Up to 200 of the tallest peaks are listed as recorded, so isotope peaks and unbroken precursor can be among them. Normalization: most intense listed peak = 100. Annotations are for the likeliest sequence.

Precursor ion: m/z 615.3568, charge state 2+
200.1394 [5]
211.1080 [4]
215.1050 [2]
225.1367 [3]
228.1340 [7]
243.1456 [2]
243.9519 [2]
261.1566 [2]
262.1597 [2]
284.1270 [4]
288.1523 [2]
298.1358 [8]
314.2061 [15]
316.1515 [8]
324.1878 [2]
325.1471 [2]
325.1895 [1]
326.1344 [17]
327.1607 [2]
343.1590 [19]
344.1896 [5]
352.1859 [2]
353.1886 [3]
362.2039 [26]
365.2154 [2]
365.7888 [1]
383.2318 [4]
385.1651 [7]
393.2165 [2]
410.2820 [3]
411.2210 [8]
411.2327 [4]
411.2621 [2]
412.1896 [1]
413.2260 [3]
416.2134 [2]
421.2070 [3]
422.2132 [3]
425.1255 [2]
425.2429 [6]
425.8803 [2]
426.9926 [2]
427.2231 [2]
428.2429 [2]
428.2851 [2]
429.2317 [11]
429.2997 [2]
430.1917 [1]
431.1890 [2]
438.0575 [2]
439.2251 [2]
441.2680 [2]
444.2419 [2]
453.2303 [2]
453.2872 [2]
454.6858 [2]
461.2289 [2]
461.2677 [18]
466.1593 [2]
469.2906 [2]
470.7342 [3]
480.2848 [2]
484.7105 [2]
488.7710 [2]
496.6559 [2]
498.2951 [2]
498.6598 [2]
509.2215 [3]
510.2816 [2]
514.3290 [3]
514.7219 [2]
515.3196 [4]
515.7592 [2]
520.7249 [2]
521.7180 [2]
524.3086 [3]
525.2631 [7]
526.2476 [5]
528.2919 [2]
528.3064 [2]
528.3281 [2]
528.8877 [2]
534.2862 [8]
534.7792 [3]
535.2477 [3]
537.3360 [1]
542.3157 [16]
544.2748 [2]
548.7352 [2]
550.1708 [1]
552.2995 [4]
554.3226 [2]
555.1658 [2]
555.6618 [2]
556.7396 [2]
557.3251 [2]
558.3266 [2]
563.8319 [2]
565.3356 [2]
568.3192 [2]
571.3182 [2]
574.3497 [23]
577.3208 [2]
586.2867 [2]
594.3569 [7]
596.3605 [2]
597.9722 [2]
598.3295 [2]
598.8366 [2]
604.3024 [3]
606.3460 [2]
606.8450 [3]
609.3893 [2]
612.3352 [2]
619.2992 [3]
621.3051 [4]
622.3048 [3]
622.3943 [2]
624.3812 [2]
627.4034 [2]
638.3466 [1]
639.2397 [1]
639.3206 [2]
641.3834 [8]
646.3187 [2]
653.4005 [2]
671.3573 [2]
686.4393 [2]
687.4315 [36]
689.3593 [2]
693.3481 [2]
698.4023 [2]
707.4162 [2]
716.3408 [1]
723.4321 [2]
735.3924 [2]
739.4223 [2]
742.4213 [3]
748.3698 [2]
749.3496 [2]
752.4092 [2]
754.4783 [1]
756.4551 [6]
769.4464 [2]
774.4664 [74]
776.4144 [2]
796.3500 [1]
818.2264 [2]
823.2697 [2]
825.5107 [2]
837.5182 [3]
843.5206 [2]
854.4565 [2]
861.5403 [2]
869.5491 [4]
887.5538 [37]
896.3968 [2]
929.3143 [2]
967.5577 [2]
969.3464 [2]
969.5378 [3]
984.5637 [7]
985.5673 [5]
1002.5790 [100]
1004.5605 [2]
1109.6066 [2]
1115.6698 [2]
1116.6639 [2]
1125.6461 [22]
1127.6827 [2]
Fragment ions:
mz,ion
261.1566,y2 +NK
362.2039,y3 +T
461.2677,y4 +V
574.3497,y5 +I
687.4315,y6 +I
774.4664,y7 +S
887.5538,y8 +L
1002.5790,y9 +D
1115.6698,y10 +L
558.3266,y10(2+)
228.1340,b2 +NL
343.1590,b3 +D
769.4464,b7
243.1456,y2-H2O
344.1896,y3-H2O
444.2419,y4-NH3
557.3251,y5-NH3
756.4551,y7-H2O
869.5491,y8-H2O
984.5637,y9-H2O
211.1080,b2-NH3
325.1471,b3-H2O
326.1344,b3-NH3
439.2251,b4-NH3
525.2631,b5-H2O
526.2476,b5-NH3
638.3466,b6-H2O
639.3206,b6-NH3
752.4092,b7-NH3
200.1394,a2
606.3460,precursor-H2O(2+)
606.8450,precursor-NH3(2+)
298.1358,internal DLS-H2O
314.2061,internal LSI
316.1515,internal DLS
429.2317,internal LDLS
985.5673,y9-H2O isotope
1116.6639,y10 isotope
Peptide call: NLDLSIIVTNK
ID confidence: confident
Modified residues: none
Theoretical neutral mass: 1228.7027 Da
Error: -3.0 ppm
Explained intensity: 58%
From protein: Desmoglein 2 (DSG2, A0AAA9RYG1)
Taxon: Bos taurus
Precursor neutral mass: 1228.699 Da
Order taken from the database: N10-K11

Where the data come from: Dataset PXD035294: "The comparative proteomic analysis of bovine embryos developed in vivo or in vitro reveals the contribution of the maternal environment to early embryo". Organism: Bos taurus. Sample details: material: pool of 4 embryos; time: blastocyst. The enzyme used for digestion was trypsin. Acquisition instrument: timsTOF.